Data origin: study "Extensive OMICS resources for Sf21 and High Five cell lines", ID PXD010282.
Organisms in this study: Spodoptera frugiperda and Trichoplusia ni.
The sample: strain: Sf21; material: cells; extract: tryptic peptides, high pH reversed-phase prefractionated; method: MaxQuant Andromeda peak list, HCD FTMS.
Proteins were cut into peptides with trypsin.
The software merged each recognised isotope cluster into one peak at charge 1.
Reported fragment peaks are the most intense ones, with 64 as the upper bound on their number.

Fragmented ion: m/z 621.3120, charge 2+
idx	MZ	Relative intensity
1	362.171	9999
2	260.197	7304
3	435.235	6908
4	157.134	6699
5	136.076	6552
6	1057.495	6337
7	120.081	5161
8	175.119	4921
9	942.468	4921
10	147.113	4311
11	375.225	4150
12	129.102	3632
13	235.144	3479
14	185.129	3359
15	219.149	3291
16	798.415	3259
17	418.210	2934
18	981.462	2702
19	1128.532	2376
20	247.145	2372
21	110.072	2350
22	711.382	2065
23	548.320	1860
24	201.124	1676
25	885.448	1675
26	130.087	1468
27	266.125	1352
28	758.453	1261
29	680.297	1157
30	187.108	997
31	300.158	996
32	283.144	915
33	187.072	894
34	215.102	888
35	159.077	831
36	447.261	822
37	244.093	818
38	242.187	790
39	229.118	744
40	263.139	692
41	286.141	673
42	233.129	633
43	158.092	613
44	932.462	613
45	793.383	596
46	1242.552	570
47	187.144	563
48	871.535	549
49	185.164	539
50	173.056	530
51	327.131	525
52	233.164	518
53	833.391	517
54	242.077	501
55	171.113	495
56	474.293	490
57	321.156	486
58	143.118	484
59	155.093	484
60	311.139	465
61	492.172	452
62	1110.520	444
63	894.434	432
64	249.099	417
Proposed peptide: LADGSSYIPYR
Confidence: firm, 99%
Monoisotopic mass: 1240.6088 Da | Mass error: +0.5 ppm | Explained intensity: 45% | Cleavages seen: 9 of 10 | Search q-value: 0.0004
Fragment assignments:
136.08	imm(Y)
157.13	a2
158.09	y1-NH3
159.08	AD-CO internal
173.06	DG internal
175.12	y1
185.13	b2
187.07	AD internal
244.09	ADG internal
300.16	b3
321.16	y2-NH3
418.21	y3-NH3
435.24	y3
548.32	y4
711.38	y5
798.42	y6
885.45	y7
942.47	y8
1057.50	y9
1110.52	y10-H2O
1128.53	y10